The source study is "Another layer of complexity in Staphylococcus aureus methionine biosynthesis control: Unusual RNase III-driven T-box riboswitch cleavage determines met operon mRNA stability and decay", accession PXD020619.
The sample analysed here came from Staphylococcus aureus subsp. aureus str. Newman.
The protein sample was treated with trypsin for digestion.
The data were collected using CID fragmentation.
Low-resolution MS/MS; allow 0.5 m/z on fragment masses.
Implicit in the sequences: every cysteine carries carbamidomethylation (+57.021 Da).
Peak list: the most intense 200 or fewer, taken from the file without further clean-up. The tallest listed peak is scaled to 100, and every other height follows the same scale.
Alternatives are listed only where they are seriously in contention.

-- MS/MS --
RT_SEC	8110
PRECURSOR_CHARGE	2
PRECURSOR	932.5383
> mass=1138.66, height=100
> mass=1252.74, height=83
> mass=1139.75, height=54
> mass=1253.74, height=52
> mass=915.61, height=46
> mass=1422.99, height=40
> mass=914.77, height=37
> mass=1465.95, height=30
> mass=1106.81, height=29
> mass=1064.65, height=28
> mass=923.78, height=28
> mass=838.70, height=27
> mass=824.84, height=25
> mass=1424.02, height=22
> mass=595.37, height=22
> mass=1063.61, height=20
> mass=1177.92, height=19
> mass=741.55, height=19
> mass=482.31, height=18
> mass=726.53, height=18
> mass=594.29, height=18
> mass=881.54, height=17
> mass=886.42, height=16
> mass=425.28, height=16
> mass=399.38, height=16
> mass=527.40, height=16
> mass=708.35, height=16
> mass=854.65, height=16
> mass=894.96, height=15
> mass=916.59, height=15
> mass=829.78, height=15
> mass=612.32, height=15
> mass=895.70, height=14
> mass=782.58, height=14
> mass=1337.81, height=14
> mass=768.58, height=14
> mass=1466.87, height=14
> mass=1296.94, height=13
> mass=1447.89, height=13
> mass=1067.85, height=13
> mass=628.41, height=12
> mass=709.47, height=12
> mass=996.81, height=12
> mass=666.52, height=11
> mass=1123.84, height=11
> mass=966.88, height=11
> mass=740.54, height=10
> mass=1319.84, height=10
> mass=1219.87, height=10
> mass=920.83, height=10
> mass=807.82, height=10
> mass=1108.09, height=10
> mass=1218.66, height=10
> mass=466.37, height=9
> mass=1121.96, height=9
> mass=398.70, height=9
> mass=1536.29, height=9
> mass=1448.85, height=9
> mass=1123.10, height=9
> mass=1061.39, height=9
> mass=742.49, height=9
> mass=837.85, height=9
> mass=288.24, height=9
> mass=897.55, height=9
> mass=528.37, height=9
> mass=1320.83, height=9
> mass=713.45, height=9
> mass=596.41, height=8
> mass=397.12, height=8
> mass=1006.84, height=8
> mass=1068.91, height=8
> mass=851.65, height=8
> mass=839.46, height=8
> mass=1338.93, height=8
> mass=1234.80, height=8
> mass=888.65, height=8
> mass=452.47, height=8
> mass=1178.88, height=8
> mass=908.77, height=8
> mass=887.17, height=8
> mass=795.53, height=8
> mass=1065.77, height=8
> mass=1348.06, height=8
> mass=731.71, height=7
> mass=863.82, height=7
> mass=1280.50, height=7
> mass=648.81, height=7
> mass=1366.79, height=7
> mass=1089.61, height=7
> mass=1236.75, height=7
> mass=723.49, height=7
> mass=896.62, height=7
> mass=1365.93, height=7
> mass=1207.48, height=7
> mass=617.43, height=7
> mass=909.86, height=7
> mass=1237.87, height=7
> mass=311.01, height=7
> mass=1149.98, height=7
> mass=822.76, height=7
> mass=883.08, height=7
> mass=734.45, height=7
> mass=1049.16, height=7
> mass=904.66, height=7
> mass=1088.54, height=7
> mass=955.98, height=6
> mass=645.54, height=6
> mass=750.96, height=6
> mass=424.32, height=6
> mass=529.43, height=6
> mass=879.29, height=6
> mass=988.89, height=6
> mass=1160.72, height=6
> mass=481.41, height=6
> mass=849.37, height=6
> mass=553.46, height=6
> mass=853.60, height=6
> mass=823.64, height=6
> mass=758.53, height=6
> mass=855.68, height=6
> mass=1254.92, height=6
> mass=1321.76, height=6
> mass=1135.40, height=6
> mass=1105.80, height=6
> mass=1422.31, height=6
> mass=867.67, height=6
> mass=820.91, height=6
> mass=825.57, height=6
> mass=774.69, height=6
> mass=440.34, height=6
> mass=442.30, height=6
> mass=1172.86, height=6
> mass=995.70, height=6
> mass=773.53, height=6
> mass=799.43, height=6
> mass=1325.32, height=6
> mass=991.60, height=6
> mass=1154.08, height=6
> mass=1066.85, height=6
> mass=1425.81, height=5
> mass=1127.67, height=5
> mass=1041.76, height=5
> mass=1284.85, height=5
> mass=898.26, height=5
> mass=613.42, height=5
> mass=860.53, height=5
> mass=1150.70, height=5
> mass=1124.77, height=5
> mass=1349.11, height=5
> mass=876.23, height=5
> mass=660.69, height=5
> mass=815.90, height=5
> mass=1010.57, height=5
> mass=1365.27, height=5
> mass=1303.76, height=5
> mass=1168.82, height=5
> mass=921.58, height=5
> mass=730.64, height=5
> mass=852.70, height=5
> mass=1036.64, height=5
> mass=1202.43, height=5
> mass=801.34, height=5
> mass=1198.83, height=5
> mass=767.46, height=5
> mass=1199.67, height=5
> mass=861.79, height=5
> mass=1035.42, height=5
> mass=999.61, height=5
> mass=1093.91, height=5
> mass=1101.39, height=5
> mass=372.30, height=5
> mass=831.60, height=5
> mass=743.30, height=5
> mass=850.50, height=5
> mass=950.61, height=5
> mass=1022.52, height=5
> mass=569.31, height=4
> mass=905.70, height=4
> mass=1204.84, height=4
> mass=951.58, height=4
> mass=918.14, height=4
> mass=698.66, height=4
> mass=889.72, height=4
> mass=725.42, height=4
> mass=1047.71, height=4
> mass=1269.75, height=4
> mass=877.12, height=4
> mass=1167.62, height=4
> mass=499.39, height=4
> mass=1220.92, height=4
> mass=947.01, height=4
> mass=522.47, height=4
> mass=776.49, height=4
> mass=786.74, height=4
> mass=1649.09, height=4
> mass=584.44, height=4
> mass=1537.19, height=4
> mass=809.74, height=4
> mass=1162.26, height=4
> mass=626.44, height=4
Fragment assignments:
ion	m/z
y4	399.38
y5	527.40
y6	628.41
y7	741.55
y9	1041.76
y10	1138.66
y11	1252.74
y12	1365.93
y13	1422.99
y14(2+)	768.58
y15	1649.09
b4	442.30
b5	499.39
b7	726.53
b10	1123.84
b11	1236.75
b12	1337.81
b13	1465.95
b15(2+)	838.70
y11-H2O	1234.80
b4-H2O	424.32
b4-NH3	425.28
b5-H2O	481.41
b5-NH3	482.31
b6-NH3	595.37
b12-H2O	1319.84
b13-H2O	1447.89
a6	584.44
precursor-H2O(2+)	923.78
b6-NH3 M+1	596.41
y7 M+1	742.49
b10 M+1	1124.77
y10 M+1	1139.75
b11 M+1	1237.87
y11 M+1	1253.74
b12 M+1	1338.93
y12 M+1	1366.79
y13 M+1	1424.02
b13 M+1	1466.87
Rank 1: QSIIGINPNWLTKPILG
Estimated probability: 0.99
Calculated monoisotopic mass: 1863.0618 Da; Precursor error: +0.1 ppm; Matched intensity: 37%; Backbone bonds with an ion: 12 of 16; Protein: Inositol-1-monophosphatase family protein (NWMN_0973, A0A0H3K837); Location: 149-165; Neutral mass: 1863.062 Da; Order taken from the database: Q1-S2, N9-W10, P14-I15, L16-G17